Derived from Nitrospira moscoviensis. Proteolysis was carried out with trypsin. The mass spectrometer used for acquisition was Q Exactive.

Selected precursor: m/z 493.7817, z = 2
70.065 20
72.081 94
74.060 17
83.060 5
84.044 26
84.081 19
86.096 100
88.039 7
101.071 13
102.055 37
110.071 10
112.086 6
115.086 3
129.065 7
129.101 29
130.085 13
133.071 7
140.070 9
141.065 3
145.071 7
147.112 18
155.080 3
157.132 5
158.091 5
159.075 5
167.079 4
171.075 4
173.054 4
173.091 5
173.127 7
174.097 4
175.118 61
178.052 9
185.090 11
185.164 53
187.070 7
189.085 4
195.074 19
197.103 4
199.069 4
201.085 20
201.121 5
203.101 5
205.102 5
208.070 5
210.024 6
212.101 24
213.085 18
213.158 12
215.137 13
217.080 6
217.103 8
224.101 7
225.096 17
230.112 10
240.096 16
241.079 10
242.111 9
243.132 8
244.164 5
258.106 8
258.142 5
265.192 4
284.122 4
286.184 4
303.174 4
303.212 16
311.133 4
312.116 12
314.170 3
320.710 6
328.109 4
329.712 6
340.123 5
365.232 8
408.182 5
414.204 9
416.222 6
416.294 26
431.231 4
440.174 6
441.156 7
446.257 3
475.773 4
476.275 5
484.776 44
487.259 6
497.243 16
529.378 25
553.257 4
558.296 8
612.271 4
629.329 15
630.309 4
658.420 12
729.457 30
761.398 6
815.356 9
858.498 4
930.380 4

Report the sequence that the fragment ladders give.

Precursor m/z 493.7817 at 2+ works out to 985.549 Da neutral mass.

We read the y series from the C-terminus, starting from water plus a proton (19.018):
y1 175.118: +156.100 = R
y2 303.212: +128.094 = K
y3 416.294: +113.082 = L/I
y4 529.378: +113.084 = L/I
y5 658.420: +129.042 = E
y6 729.457: +71.037 = A
y7 858.498: +129.041 = E
Whole peptide (MH+) minus the last y ion: 128.06 = Q

Record: peptide QEAEIIKR, matched; mass 985.556 Da, calculated. The steps do not tell L from I, so the letters chosen there are not shown by the ladders.

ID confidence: almost certain
Fragment assignments: 175.118: y1 | 303.212: y2 | 416.294: y3 | 529.378: y4 | 265.192: y4++ | 658.420: y5 | 329.712: y5++ | 729.457: y6 | 365.232: y6++ | 858.498: y7 | 258.106: b2 | 158.091: y1-NH3 | 286.184: y2-NH3 | 320.710: y5-H2O++ | 240.096: b2-H2O | 241.079: b2-NH3 | 311.133: b3-H2O | 312.116: b3-NH3 | 440.174: b4-H2O | 441.156: b4-NH3 | 553.257: b5-H2O | 101.071: a1 | 230.112: a2 | 484.776: prec-H2O++ | 314.170: internal-AEI | 84.044: imm E-H2O | 84.081: imm K-NH3 | 86.096: imm L/I | 102.055: imm E | 112.086: imm R-NH3
Probable second peptide in the scan: GTTVAAAGPSR (2+), giving 159.075: b2 | 416.222: y4 | 487.259: y5 | 558.296: y6 | 629.329: y7